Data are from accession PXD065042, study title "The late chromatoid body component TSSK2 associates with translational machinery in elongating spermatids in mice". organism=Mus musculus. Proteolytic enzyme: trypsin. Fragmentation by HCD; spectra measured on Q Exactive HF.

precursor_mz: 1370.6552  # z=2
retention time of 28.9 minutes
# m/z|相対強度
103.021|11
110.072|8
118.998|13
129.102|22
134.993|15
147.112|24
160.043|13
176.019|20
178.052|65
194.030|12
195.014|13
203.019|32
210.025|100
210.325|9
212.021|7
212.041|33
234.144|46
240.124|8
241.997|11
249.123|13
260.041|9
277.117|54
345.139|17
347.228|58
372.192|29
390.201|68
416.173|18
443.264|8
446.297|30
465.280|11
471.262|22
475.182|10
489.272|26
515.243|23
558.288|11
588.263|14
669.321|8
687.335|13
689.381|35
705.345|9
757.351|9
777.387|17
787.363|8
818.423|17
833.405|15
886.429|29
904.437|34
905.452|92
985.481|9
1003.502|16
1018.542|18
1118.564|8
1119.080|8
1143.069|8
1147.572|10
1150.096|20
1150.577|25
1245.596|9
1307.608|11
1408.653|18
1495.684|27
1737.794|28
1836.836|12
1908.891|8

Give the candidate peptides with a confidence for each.
EFLVSEQAVNQSTC[+57.0215]EISENEVLSK (near certain)

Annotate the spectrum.
129.102 = y1-18, 147.112 = y1, 234.144 = y2, 249.123 = a2, 277.117 = b2, 345.139 = int. SEQ, 347.228 = y3, 372.192 = b3-18, 390.201 = b3, 416.173 = int. SEQA, 446.297 = y4, 471.262 = b4-18, 489.272 = b4, 558.288 = b5-18, 687.335 = b6-18, 689.381 = y6, 705.345 = b6, 818.423 = y7, 833.405 = b7, 886.429 = b8-18, 904.437 = b8, 905.452 = y8, 985.481 = b9-18, 1003.502 = b9, 1018.542 = y9, 1147.572 = y10, 1245.596 = b11, 1307.608 = y11, 1408.653 = y12, 1495.684 = y13, 1737.794 = y15, 1836.836 = y16

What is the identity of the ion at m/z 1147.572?
m/z 1147.572 is identified as y10, representing the last 10 residues (EISENEVLSK), charge 1+.

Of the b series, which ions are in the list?
b2, b3, b4, b6, b7, b8, b9 and b11.

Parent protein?
Beta-gamma crystallin domain containing 3 (Crybg3, A0A338P6N4), residues 1338 to 1361.